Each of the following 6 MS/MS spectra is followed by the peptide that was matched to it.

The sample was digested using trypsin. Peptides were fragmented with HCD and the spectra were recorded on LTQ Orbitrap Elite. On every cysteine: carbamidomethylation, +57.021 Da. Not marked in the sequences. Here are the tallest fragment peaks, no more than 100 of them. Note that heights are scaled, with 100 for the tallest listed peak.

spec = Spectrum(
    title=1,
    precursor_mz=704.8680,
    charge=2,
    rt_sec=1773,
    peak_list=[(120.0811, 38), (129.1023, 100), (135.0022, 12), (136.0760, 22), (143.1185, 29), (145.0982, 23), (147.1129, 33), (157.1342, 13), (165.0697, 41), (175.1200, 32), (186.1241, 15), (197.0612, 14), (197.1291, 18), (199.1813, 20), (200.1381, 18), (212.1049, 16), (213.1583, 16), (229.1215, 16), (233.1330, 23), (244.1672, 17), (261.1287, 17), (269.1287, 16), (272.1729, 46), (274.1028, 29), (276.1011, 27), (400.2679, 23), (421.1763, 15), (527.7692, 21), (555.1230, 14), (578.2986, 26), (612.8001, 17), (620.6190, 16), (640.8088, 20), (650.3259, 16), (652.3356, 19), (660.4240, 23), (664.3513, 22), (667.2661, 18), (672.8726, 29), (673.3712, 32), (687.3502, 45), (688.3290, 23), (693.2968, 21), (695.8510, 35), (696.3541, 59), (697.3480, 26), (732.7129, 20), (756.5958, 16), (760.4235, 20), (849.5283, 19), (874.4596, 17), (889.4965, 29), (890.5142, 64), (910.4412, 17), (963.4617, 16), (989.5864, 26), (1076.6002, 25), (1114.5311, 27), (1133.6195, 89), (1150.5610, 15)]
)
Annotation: 120.0811 [F immonium], 175.1200 [y1], 212.1049 [b2-CH4SO], 272.1729 [y2], 276.1011 [b2], 400.2679 [y3], 660.4240 [y5], 672.8726 [precursor-CH4SO++], 673.3712 [precursor-CH4SO++ isotope], 695.8510 [precursor-H2O++], 696.3541 [precursor-NH3++], 890.5142 [y7], 989.5864 [y8], 1076.6002 [y9], 1133.6195 [y10]
Putative IDs:
1. M(ox)QGSVTEFLKPR | near certain, 99%

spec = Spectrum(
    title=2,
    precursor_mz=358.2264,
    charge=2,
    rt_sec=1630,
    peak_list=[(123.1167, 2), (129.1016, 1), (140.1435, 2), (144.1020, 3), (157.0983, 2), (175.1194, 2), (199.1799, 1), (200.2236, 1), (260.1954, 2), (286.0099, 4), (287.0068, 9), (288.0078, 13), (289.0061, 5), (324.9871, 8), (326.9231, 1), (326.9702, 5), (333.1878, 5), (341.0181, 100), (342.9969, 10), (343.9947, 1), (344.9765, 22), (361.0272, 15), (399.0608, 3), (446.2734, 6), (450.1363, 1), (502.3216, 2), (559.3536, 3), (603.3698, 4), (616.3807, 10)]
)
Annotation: 129.1016 [a2], 157.0983 [b2], 175.1194 [y1], 333.1878 [y3], 446.2734 [y4], 559.3536 [y5], 616.3807 [y6]
Putative IDs:
1. VGLLGTR | very likely, 90%

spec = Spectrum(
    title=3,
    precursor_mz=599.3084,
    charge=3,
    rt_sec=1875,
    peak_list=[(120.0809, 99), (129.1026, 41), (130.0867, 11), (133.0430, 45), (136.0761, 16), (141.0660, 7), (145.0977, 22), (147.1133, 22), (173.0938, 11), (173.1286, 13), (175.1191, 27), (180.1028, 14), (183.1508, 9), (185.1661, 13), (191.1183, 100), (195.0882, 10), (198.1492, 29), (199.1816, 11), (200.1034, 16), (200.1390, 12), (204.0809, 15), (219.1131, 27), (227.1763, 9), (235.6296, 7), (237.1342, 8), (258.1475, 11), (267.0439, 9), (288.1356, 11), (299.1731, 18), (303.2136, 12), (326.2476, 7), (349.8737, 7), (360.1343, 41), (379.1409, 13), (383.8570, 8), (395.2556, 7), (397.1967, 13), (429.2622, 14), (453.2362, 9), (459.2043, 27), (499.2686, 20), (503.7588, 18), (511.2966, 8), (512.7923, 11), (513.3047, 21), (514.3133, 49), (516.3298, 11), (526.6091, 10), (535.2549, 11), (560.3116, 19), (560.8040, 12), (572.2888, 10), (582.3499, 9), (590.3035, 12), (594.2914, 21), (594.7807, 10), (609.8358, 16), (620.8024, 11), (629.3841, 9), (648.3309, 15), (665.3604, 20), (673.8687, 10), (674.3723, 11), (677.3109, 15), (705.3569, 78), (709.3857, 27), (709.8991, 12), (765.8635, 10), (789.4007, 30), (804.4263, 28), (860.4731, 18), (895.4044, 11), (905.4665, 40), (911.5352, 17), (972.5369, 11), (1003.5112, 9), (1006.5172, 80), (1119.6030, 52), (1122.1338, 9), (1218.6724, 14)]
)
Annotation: 120.0809 [F immonium], 133.0430 [C(cam) immonium], 175.1191 [y1], 191.1183 [a2], 200.1034 [int(AQ)], 219.1131 [b2], 258.1475 [int(EK)], 299.1731 [int(AQV)], 303.2136 [y2], 360.1343 [int(CAQ)], 379.1409 [b3], 453.2362 [y8++], 459.2043 [int(CAQV)], 503.7588 [y9++], 560.3116 [y10++], 609.8358 [y11++], 648.3309 [y5], 665.3604 [y12-NH3++], 673.8687 [y12++], 674.3723 [y12++ isotope], 677.3109 [b6], 705.3569 [y6], 709.3857 [y13++], 789.4007 [y14++], 804.4263 [y7], 905.4665 [y8], 1006.5172 [y9], 1119.6030 [y10], 1218.6724 [y11]
Putative IDs:
1. AFCAQVITTVGSEEKR | near certain, 99%

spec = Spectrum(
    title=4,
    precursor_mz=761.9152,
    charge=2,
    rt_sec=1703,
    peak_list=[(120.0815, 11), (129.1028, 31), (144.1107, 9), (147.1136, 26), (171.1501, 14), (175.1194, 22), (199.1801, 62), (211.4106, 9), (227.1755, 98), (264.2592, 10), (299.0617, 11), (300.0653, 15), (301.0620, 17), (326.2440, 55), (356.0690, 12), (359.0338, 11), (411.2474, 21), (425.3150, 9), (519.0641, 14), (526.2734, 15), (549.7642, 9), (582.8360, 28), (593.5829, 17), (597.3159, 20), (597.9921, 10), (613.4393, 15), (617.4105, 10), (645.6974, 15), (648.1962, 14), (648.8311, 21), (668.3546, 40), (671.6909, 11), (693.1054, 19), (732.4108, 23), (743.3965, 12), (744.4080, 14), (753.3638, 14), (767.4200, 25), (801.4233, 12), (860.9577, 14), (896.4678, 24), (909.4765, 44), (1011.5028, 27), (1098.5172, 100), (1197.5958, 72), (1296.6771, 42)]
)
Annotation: 175.1194 [y1], 199.1801 [a2], 227.1755 [b2], 326.2440 [b3], 411.2474 [y3], 425.3150 [b4], 526.2734 [y4], 549.7642 [y10++], 597.3159 [y5], 648.8311 [y12++], 668.3546 [y6], 767.4200 [y7], 896.4678 [y8], 1011.5028 [y9], 1098.5172 [y10], 1197.5958 [y11], 1296.6771 [y12]
Putative IDs:
1. IIVVSDEVAADHVR | near certain, 99%

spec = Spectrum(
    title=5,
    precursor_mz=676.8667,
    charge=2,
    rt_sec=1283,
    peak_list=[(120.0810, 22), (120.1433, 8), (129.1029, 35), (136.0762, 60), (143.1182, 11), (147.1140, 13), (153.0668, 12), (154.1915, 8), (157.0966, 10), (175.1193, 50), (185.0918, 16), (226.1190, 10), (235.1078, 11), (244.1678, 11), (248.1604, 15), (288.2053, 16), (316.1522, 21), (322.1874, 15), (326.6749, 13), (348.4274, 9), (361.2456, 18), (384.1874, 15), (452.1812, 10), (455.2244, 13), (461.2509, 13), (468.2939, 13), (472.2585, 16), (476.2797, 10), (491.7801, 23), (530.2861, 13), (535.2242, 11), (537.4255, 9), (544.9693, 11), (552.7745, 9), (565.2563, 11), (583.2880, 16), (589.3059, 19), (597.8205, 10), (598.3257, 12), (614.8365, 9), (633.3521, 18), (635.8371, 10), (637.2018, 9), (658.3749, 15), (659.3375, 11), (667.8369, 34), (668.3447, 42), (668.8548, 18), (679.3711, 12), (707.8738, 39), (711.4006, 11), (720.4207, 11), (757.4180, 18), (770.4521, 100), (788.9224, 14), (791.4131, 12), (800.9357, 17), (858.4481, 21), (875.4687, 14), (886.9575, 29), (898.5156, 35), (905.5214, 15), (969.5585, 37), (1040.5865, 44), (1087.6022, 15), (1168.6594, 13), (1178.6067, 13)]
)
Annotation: 157.0966 [a2], 175.1193 [y1], 185.0918 [b2], 384.1874 [b4], 455.2244 [b5], 461.2509 [y5], 476.2797 [y10-H2O++], 583.2880 [b6], 633.3521 [y13++], 668.3447 [precursor-NH3++], 770.4521 [y8], 875.4687 [b9-NH3], 898.5156 [y9], 969.5585 [y10], 1040.5865 [y11], 1168.6594 [y12], 1178.6067 [b13]
Putative IDs:
1. SPQAAQPLVSAGAR | near certain, 99%

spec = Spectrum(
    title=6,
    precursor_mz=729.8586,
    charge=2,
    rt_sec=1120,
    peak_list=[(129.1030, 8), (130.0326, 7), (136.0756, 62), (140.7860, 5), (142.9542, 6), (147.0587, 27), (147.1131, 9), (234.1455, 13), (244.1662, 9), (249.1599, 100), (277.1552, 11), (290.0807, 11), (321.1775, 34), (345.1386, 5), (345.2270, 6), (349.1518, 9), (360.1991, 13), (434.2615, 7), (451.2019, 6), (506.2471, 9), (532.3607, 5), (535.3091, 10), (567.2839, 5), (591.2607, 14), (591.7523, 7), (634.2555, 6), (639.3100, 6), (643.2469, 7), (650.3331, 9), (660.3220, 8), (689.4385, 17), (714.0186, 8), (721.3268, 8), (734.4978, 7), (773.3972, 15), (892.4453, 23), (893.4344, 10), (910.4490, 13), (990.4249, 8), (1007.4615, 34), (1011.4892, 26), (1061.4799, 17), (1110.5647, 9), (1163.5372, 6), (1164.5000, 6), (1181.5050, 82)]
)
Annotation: 136.0756 [Y immonium], 349.1518 [b3], 360.1991 [y3], 506.2471 [y9++], 773.3972 [y7], 892.4453 [y8-H2O], 893.4344 [y8-NH3], 910.4490 [y8], 1011.4892 [y9], 1110.5647 [y10]
Putative IDs:
1. GYQVTHLNADGQR | very likely, 90%